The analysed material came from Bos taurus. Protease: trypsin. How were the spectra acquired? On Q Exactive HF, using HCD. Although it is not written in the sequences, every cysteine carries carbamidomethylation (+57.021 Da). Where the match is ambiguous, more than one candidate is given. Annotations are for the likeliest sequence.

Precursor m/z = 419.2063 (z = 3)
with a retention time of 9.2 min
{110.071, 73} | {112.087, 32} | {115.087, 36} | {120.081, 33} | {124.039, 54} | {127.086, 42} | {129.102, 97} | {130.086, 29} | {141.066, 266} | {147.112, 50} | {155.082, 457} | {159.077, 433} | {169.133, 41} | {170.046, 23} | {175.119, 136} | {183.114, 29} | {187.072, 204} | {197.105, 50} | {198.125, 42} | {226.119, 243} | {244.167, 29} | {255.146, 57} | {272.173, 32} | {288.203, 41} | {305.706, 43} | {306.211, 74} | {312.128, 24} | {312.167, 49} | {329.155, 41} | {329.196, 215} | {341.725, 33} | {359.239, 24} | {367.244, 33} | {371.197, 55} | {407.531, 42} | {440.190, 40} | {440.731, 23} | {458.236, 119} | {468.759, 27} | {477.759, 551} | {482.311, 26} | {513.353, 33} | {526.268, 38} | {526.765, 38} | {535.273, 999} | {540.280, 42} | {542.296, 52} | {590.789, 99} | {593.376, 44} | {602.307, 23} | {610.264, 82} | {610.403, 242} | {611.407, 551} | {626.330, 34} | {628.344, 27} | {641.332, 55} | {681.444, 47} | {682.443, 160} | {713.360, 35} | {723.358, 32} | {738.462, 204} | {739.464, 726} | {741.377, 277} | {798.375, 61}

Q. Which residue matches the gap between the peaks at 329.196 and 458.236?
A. For a gap of 129.040, the match is glutamate (E), with residue mass 129.043.

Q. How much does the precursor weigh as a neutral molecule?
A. Computed: 1254.597 Da. Method: (m/z − 1.00728) × 3.

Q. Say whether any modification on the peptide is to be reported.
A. Yes, modified as follows: oxidation on P6.

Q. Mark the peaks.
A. 112.087 -> imm(R-NH3); 127.086 -> GP-CO internal; 155.082 -> GP internal; 159.077 -> a2; 175.119 -> y1; 187.072 -> b2; 255.146 -> y2-NH3; 272.173 -> y2; 312.167 -> y3-NH3; 329.155 -> DGR internal; 329.196 -> y3; 371.197 -> y7^2; 440.731 -> y8-NH3^2; 458.236 -> y4; 468.759 -> y9-H2O^2; 477.759 -> y9^2; 526.268 -> y10-H2O^2; 526.765 -> y10-NH3^2; 535.273 -> y10^2; 590.789 -> y11-H2O^2; 610.264 -> b6-H2O; 628.344 -> y6; 798.375 -> b8

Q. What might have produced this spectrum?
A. GEDGRP[Oxidation]GLEGPR
How sure: 0.90

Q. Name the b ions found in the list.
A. b2 and b8.

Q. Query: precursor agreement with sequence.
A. We calculate m/z 419.2057, so the error is +1.4 ppm.